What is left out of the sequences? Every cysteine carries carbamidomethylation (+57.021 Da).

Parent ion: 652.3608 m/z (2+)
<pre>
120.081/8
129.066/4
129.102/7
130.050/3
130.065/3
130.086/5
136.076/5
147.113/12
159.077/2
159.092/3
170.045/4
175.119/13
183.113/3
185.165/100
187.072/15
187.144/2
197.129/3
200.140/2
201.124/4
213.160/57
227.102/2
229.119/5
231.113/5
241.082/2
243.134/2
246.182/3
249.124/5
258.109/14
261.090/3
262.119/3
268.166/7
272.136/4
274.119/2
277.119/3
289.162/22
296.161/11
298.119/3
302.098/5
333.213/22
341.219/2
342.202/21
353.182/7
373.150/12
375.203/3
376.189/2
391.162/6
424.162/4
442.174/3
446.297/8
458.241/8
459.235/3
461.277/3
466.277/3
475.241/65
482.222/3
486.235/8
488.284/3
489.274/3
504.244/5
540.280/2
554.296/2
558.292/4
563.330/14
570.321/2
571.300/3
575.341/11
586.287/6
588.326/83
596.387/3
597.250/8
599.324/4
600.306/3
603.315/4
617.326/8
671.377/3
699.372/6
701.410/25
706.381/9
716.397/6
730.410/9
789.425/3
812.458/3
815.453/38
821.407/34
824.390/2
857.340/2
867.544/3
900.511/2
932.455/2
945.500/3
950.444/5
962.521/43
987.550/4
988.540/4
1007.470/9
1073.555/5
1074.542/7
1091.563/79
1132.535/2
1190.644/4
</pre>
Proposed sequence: LVEFNILWNR - high
Mods: none; Calculated mass: 1302.7085 Da; Precursor mass error: -1.1 ppm; Cleavages seen: 8 of 9; Source protein: Calpain-1 catalytic subunit (CAPN1, P07384); Residues: 607-616; Protein's organism: Homo sapiens; Neutral mass: 1302.707 Da
Matched peaks: 175.119 y(1); 289.162 y(2); 475.241 y(3); 588.326 y(4); 701.410 y(5); 815.453 y(6); 962.521 y(7); 1091.563 y(8); 213.160 b(2); 342.202 b(3); 489.274 b(4); 603.315 b(5); 716.397 b(6); 272.136 y(2)-17; 571.300 y(4)-17; 945.500 y(7)-17; 1073.555 y(8)-18; 1074.542 y(8)-17; 586.287 b(5)-17; 699.372 b(6)-17; 812.458 b(7)-17; 185.165 a(2); 461.277 a(4); 201.124 int(VE-28); 229.119 int(VE); 249.124 int(EF-28); 262.119 int(FN); 277.119 int(EF); 341.219 int(NIL); 373.150 int(EFN-18); 375.203 int(FNI); 376.189 int(VEF); 391.162 int(EFN); 488.284 int(FNIL); 504.244 int(EFNI); 120.081 Imm-F; 159.092 Imm-W

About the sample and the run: The sample was taken from Homo sapiens. MS/MS fragmentation: HCD.